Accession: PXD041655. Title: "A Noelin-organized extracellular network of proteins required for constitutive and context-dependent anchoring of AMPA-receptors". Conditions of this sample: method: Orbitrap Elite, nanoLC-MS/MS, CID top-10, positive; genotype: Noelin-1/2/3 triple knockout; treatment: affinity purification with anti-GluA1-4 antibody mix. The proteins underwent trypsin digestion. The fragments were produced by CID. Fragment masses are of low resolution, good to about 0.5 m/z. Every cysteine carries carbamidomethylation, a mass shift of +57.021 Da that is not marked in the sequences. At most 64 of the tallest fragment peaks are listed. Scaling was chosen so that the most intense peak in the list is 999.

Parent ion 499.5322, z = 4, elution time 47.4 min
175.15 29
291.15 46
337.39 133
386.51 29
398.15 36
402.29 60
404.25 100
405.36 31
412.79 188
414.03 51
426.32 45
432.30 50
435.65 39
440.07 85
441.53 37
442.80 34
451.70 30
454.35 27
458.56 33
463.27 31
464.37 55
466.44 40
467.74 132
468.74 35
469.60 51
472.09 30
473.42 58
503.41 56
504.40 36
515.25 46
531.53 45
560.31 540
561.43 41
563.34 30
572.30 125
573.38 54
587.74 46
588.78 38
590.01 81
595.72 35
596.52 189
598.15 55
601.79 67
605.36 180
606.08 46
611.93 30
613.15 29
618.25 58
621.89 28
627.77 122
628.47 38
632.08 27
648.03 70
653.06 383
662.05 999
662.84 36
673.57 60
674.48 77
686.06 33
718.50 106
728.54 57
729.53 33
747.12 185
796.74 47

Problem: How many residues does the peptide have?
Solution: The peptide is 20 residues long.

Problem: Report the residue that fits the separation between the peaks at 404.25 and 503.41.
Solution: Peak-to-peak difference 99.16; matches valine (V), residue mass 99.07.

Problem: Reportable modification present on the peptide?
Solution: No, nothing to report.

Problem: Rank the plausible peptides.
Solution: LAHHLGAHSTPSILGVISGK (confidence 99%)

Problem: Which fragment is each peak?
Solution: 291.15: y3 +SGK, 404.25: y4 +I, 503.41: y5 +V, 560.31: y6 +G, 337.39: y7(2+) +L, 572.30: b5, 605.36: b12(2+), 662.05: b13(2+) +I, 718.50: b14(2+) +L, 747.12: b15(2+) +G, 596.52: b12-H2O(2+), 653.06: b13-H2O(2+), 405.36: y4 M+1, 561.43: y6 M+1, 573.38: b5 M+1

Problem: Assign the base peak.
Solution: The ion at m/z 662.05 is b13(2+), corresponding to the first 13 residues (LAHHLGAHSTPSI), charge 2+.

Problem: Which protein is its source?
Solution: DnaJ homolog subfamily C member 16 (Dnajc16, Q80TN4, Mus musculus), residues 204 to 223.

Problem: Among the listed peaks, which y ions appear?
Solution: y3, y4, y5, y6 and y7.